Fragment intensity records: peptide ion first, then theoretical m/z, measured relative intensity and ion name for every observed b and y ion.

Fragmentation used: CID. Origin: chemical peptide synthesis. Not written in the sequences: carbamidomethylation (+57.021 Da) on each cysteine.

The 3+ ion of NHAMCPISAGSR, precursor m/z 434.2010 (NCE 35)
BEGIN PEAKS
mz:131.579 ab:6 = y2^2+
mz:160.090 ab:1 = y3^2+
mz:162.077 ab:1 = b3^2+
mz:175.119 ab:26 = y1
mz:195.608 ab:3 = y4^2+
mz:239.124 ab:76 = y5^2+
mz:252.109 ab:13 = b2
mz:262.151 ab:18 = y2
mz:307.612 ab:70 = b5^2+
mz:319.172 ab:217 = y3
mz:323.146 ab:6 = b3
mz:344.193 ab:197 = y7^2+
mz:356.139 ab:120 = b6^2+
mz:390.210 ab:181 = y4
mz:412.681 ab:976 = b7^2+
mz:424.208 ab:21 = y8^2+
mz:454.187 ab:22 = b4
mz:456.197 ab:287 = b8^2+
mz:477.242 ab:1000 = y5
mz:520.226 ab:34 = b10^2+
mz:525.247 ab:12 = y10^2+
mz:563.742 ab:11 = b11^2+
mz:590.326 ab:21 = y6
mz:593.776 ab:28 = y11^2+
mz:614.217 ab:154 = b5
mz:687.378 ab:51 = y7
mz:711.270 ab:8 = b6
mz:824.354 ab:53 = b7
mz:911.386 ab:1 = b8
END PEAKS

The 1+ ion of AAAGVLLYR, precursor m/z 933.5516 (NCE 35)
BEGIN PEAKS
mz:271.140 ab:81 = b4
mz:338.182 ab:149 = y2
mz:370.208 ab:472 = b5
mz:451.266 ab:188 = y3
mz:483.293 ab:1000 = b6
mz:564.350 ab:160 = y4
mz:596.377 ab:559 = b7
mz:663.419 ab:94 = y5
mz:720.440 ab:290 = y6
mz:759.440 ab:205 = b8
mz:791.477 ab:324 = y7
mz:862.515 ab:89 = y8
END PEAKS

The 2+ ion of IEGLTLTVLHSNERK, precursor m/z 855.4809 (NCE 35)
BEGIN PEAKS
mz:300.155 ab:70 = b3
mz:303.214 ab:52 = y2
mz:413.239 ab:38 = b4
mz:432.257 ab:13 = y3
mz:442.241 ab:46 = y7^2+
mz:514.287 ab:45 = b5
mz:539.319 ab:69 = b10^2+
mz:542.299 ab:19 = y9^2+
mz:546.299 ab:97 = y4
mz:582.835 ab:45 = b11^2+
mz:598.841 ab:78 = y10^2+
mz:627.371 ab:50 = b6
mz:633.331 ab:231 = y5
mz:639.856 ab:43 = b12^2+
mz:649.365 ab:110 = y11^2+
mz:704.378 ab:64 = b13^2+
mz:705.907 ab:60 = y12^2+
mz:728.419 ab:47 = b7
mz:734.418 ab:222 = y13^2+
mz:770.390 ab:397 = y6
mz:782.428 ab:341 = b14^2+
mz:798.939 ab:246 = y14^2+
mz:827.487 ab:1000 = b8
mz:883.474 ab:327 = y7
mz:940.571 ab:26 = b9
mz:982.543 ab:181 = y8
mz:1077.630 ab:101 = b10
mz:1083.591 ab:329 = y9
mz:1164.662 ab:60 = b11
mz:1196.675 ab:126 = y10
mz:1278.705 ab:26 = b12
mz:1297.722 ab:130 = y11
mz:1407.748 ab:43 = b13
mz:1410.806 ab:36 = y12
mz:1467.828 ab:39 = y13
mz:1563.849 ab:30 = b14
END PEAKS

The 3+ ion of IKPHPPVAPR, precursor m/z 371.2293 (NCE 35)
BEGIN PEAKS
mz:121.597 ab:1 = b2^2+
mz:170.123 ab:1 = b3^2+
mz:172.108 ab:1 = y3^2+
mz:175.119 ab:1 = y1
mz:221.642 ab:1 = y4^2+
mz:238.653 ab:3 = b4^2+
mz:242.186 ab:76 = b2
mz:270.169 ab:26 = y5^2+
mz:272.172 ab:3 = y2
mz:287.179 ab:11 = b5^2+
mz:318.695 ab:526 = y6^2+
mz:335.705 ab:3 = b6^2+
mz:339.239 ab:1 = b3
mz:343.209 ab:5 = y3
mz:385.240 ab:4 = b7^2+
mz:387.224 ab:18 = y7^2+
mz:420.758 ab:1 = b8^2+
mz:435.751 ab:1000 = y8^2+
mz:442.277 ab:8 = y4
mz:469.285 ab:1 = b9^2+
mz:476.298 ab:124 = b4
mz:499.798 ab:60 = y9^2+
mz:539.330 ab:32 = y5
mz:573.351 ab:3 = b5
mz:636.383 ab:237 = y6
mz:773.442 ab:1 = y7
mz:870.494 ab:1 = y8
END PEAKS

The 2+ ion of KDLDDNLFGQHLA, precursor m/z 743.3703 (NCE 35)
BEGIN PEAKS
mz:244.129 ab:12 = b2
mz:340.198 ab:69 = y3
mz:351.159 ab:1 = b6^2+
mz:357.213 ab:22 = b3
mz:393.219 ab:1 = y7^2+
mz:450.240 ab:8 = y8^2+
mz:468.257 ab:11 = y4
mz:472.240 ab:105 = b4
mz:481.235 ab:2 = b8^2+
mz:525.278 ab:134 = y5
mz:565.267 ab:7 = y10^2+
mz:573.775 ab:7 = b10^2+
mz:587.267 ab:171 = b5
mz:621.809 ab:5 = y11^2+
mz:642.304 ab:753 = b11^2+
mz:672.346 ab:189 = y6
mz:679.323 ab:12 = y12^2+
mz:698.846 ab:1000 = b12^2+
mz:701.310 ab:23 = b6
mz:785.430 ab:50 = y7
mz:814.394 ab:97 = b7
mz:899.473 ab:184 = y8
mz:961.463 ab:157 = b8
mz:1014.500 ab:176 = y9
mz:1018.484 ab:40 = b9
mz:1129.527 ab:92 = y10
mz:1146.543 ab:207 = b10
mz:1242.611 ab:56 = y11
mz:1283.601 ab:34 = b11
mz:1357.638 ab:113 = y12
END PEAKS

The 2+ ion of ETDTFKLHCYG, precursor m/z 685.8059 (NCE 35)
BEGIN PEAKS
mz:231.098 ab:31 = b2
mz:239.103 ab:154 = y2
mz:325.142 ab:44 = y5^2+
mz:346.124 ab:62 = b3
mz:361.671 ab:6 = b6^2+
mz:389.189 ab:26 = y6^2+
mz:399.133 ab:698 = y3
mz:418.213 ab:4 = b7^2+
mz:447.172 ab:83 = b4
mz:486.743 ab:208 = b8^2+
mz:513.247 ab:562 = y8^2+
mz:536.192 ab:609 = y4
mz:566.758 ab:985 = b9^2+
mz:570.761 ab:467 = y9^2+
mz:594.241 ab:179 = b5
mz:621.285 ab:569 = y10^2+
mz:648.290 ab:585 = b10^2+
mz:649.276 ab:1000 = y5
mz:722.336 ab:27 = b6
mz:777.371 ab:591 = y6
mz:835.420 ab:361 = b7
mz:924.440 ab:481 = y7
mz:972.479 ab:832 = b8
mz:1025.487 ab:203 = y8
mz:1132.509 ab:125 = b9
mz:1140.514 ab:181 = y9
END PEAKS

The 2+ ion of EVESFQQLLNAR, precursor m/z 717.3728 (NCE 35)
BEGIN PEAKS
mz:229.118 ab:41 = b2
mz:246.156 ab:204 = y2
mz:358.161 ab:58 = b3
mz:360.199 ab:1000 = y3
mz:421.746 ab:18 = y7^2+
mz:445.193 ab:62 = b4
mz:473.283 ab:961 = y4
mz:495.280 ab:36 = y8^2+
mz:538.796 ab:98 = y9^2+
mz:586.367 ab:585 = y5
mz:592.261 ab:70 = b5
mz:603.317 ab:210 = y10^2+
mz:652.852 ab:32 = y11^2+
mz:714.426 ab:2 = y6
mz:720.320 ab:7 = b6
mz:842.484 ab:823 = y7
mz:848.378 ab:150 = b7
mz:961.463 ab:274 = b8
mz:989.553 ab:239 = y8
mz:1074.547 ab:375 = b9
mz:1076.585 ab:429 = y9
mz:1188.589 ab:156 = b10
mz:1205.627 ab:134 = y10
mz:1259.627 ab:81 = b11
mz:1304.696 ab:5 = y11
END PEAKS

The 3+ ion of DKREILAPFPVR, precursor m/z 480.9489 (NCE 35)
BEGIN PEAKS
mz:175.119 ab:32 = y1
mz:186.124 ab:10 = y3^2+
mz:244.129 ab:9 = b2
mz:259.658 ab:17 = y4^2+
mz:265.140 ab:1 = b4^2+
mz:274.187 ab:7 = y2
mz:308.184 ab:670 = y5^2+
mz:321.682 ab:36 = b5^2+
mz:343.703 ab:184 = y6^2+
mz:371.240 ab:469 = y3
mz:378.224 ab:119 = b6^2+
mz:400.230 ab:677 = b3
mz:400.245 ab:677 = y7^2+
mz:413.743 ab:750 = b7^2+
mz:456.787 ab:12 = y8^2+
mz:462.269 ab:313 = b8^2+
mz:518.309 ab:126 = y4
mz:521.308 ab:40 = y9^2+
mz:529.273 ab:19 = b4
mz:535.803 ab:136 = b9^2+
mz:584.330 ab:13 = b10^2+
mz:599.359 ab:50 = y10^2+
mz:615.361 ab:1000 = y5
mz:633.864 ab:31 = b11^2+
mz:642.357 ab:69 = b5
mz:663.406 ab:1 = y11^2+
mz:686.398 ab:118 = y6
mz:755.441 ab:104 = b6
mz:799.482 ab:17 = y7
mz:826.478 ab:391 = b7
mz:912.567 ab:1 = y8
mz:1041.609 ab:1 = y9
mz:1070.599 ab:2 = b9
END PEAKS

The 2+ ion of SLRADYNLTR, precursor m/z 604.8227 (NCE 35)
BEGIN PEAKS
mz:175.119 ab:42 = y1
mz:201.123 ab:22 = b2
mz:272.148 ab:13 = b5^2+
mz:276.167 ab:39 = y2
mz:353.680 ab:8 = b6^2+
mz:357.224 ab:100 = b3
mz:389.251 ab:28 = y3
mz:391.196 ab:47 = y6^2+
mz:410.701 ab:5 = b7^2+
mz:428.262 ab:31 = b4
mz:467.243 ab:39 = b8^2+
mz:503.294 ab:73 = y4
mz:504.765 ab:63 = y8^2+
mz:517.767 ab:39 = b9^2+
mz:543.289 ab:859 = b5
mz:561.307 ab:53 = y9^2+
mz:666.357 ab:1000 = y5
mz:706.352 ab:45 = b6
mz:781.384 ab:145 = y6
mz:820.395 ab:123 = b7
mz:852.421 ab:307 = y7
mz:933.479 ab:155 = b8
mz:1008.522 ab:4 = y8
mz:1034.526 ab:142 = b9
END PEAKS

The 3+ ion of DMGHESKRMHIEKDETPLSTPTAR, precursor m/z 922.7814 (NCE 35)
BEGIN PEAKS
mz:273.156 ab:1 = y5^2+
mz:304.096 ab:4 = b3
mz:329.118 ab:3 = b6^2+
mz:347.204 ab:4 = y3
mz:373.214 ab:6 = y7^2+
mz:393.166 ab:3 = b7^2+
mz:421.740 ab:6 = y8^2+
mz:441.155 ab:40 = b4
mz:444.257 ab:69 = y4
mz:471.217 ab:5 = b8^2+
mz:472.264 ab:5 = y9^2+
mz:536.737 ab:6 = b9^2+
mz:545.304 ab:40 = y5
mz:570.198 ab:86 = b5
mz:594.299 ab:8 = y11^2+
mz:605.266 ab:85 = b10^2+
mz:632.336 ab:88 = y6
mz:657.230 ab:30 = b6
mz:658.346 ab:40 = y12^2+
mz:661.808 ab:86 = b11^2+
mz:722.868 ab:19 = y13^2+
mz:726.330 ab:213 = b12^2+
mz:745.420 ab:49 = y7
mz:779.410 ab:54 = y14^2+
mz:785.325 ab:25 = b7
mz:790.377 ab:438 = b13^2+
mz:842.473 ab:1000 = y8
mz:847.891 ab:457 = b14^2+
mz:847.939 ab:457 = y15^2+
mz:912.412 ab:88 = b15^2+
mz:913.459 ab:83 = y16^2+
mz:941.426 ab:84 = b8
mz:943.521 ab:264 = y9
mz:962.936 ab:426 = b16^2+
mz:991.510 ab:120 = y17^2+
mz:1011.462 ab:67 = b17^2+
mz:1055.557 ab:102 = y18^2+
mz:1068.004 ab:74 = b18^2+
mz:1072.466 ab:423 = b9
mz:1072.563 ab:423 = y10
mz:1099.073 ab:220 = y19^2+
mz:1162.044 ab:55 = b20^2+
mz:1163.595 ab:101 = y20^2+
mz:1187.590 ab:297 = y11
mz:1209.525 ab:62 = b10
mz:1210.570 ab:65 = b21^2+
mz:1232.124 ab:9 = y21^2+
mz:1260.635 ab:28 = y22^2+
mz:1261.094 ab:28 = b22^2+
mz:1296.613 ab:42 = b23^2+
mz:1315.685 ab:114 = y12
mz:1322.609 ab:40 = b11
mz:1444.728 ab:74 = y13
mz:1451.652 ab:29 = b12
mz:1557.812 ab:14 = y14
mz:1579.747 ab:2 = b13
mz:1694.774 ab:6 = b14
mz:1694.871 ab:6 = y15
mz:1823.816 ab:2 = b15
mz:1825.911 ab:2 = y16
mz:1924.864 ab:1 = b16
mz:1982.012 ab:1 = y17
END PEAKS

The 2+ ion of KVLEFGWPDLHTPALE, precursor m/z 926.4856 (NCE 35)
BEGIN PEAKS
mz:261.145 ab:9 = y2
mz:332.182 ab:9 = y3
mz:341.255 ab:17 = b3
mz:429.234 ab:350 = y4
mz:448.230 ab:1 = y8^2+
mz:470.297 ab:48 = b4
mz:479.263 ab:1 = b8^2+
mz:496.756 ab:5 = y9^2+
mz:530.282 ab:120 = y5
mz:593.319 ab:5 = b10^2+
mz:617.366 ab:88 = b5
mz:618.306 ab:33 = y11^2+
mz:661.848 ab:33 = b11^2+
mz:667.341 ab:72 = y6
mz:674.387 ab:80 = b6
mz:691.841 ab:22 = y12^2+
mz:712.372 ab:135 = b12^2+
mz:756.362 ab:9 = y13^2+
mz:760.898 ab:21 = b13^2+
mz:780.425 ab:292 = y7
mz:796.417 ab:281 = b14^2+
mz:812.904 ab:25 = y14^2+
mz:852.959 ab:1000 = b15^2+
mz:860.466 ab:781 = b7
mz:862.438 ab:53 = y15^2+
mz:895.452 ab:59 = y8
mz:957.519 ab:25 = b8
mz:992.505 ab:729 = y9
mz:1072.546 ab:517 = b9
mz:1178.584 ab:109 = y10
mz:1185.630 ab:126 = b10
mz:1235.605 ab:218 = y11
mz:1322.689 ab:238 = b11
mz:1382.674 ab:172 = y12
mz:1423.737 ab:741 = b12
mz:1511.717 ab:55 = y13
mz:1520.790 ab:1 = b13
mz:1591.827 ab:9 = b14
mz:1624.801 ab:61 = y14
mz:1704.911 ab:1 = b15
mz:1723.869 ab:22 = y15
END PEAKS

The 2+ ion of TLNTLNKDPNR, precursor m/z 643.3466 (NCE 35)
BEGIN PEAKS
mz:215.139 ab:10 = b2
mz:289.162 ab:5 = y2
mz:315.172 ab:1 = y5^2+
mz:329.182 ab:13 = b3
mz:372.193 ab:2 = y6^2+
mz:386.215 ab:967 = y3
mz:393.229 ab:6 = b7^2+
mz:428.735 ab:4 = y7^2+
mz:430.230 ab:21 = b4
mz:479.259 ab:15 = y8^2+
mz:499.269 ab:3 = b9^2+
mz:501.242 ab:79 = y4
mz:536.281 ab:139 = y9^2+
mz:543.314 ab:26 = b5
mz:556.291 ab:7 = b10^2+
mz:592.823 ab:21 = y10^2+
mz:629.337 ab:46 = y5
mz:657.357 ab:7 = b6
mz:743.379 ab:118 = y6
mz:785.452 ab:25 = b7
mz:856.464 ab:60 = y7
mz:900.479 ab:1000 = b8
mz:957.511 ab:35 = y8
mz:997.531 ab:2 = b9
mz:1071.554 ab:40 = y9
mz:1111.574 ab:17 = b10
END PEAKS